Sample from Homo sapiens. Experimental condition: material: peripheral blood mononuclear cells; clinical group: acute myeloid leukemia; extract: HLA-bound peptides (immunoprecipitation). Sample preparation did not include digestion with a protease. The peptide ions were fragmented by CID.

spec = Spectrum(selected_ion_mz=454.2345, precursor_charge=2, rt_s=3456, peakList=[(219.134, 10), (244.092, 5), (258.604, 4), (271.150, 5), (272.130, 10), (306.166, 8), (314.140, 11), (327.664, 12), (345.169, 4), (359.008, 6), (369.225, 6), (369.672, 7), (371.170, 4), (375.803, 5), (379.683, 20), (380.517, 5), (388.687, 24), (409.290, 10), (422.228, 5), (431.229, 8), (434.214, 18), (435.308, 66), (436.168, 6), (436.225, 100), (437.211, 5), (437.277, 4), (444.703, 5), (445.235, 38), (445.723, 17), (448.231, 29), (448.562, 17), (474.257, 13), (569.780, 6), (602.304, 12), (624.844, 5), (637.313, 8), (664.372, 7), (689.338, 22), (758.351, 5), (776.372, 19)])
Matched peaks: y2 +SL = 219.134, y3 +S = 306.166, y5 +PA = 474.257, y6 +Y = 637.313, b2 +NR = 271.150, b3 +Y = 434.214, b5 +PA = 602.304, b6 +S = 689.338, b6++ = 345.169, b7 +S = 776.372, b7++ = 388.687, b7-H2O = 758.351, b7-H2O++ = 379.683, precursor-H2O++ = 445.235, precursor-NH3++ = 445.723
Candidate: NRYPASSL
Match confidence: very strong
Modified residues: none
Chemical formula: C39H62N12O13
Mass error: -1.6 ppm
Matched intensity: 39%
Cleavages seen: 5 of 7
Source protein: Transmembrane protein 59 (TMEM59, Q9BXS4)
Position in protein: 289-296
Order taken from the database: N1-R2, P4-A5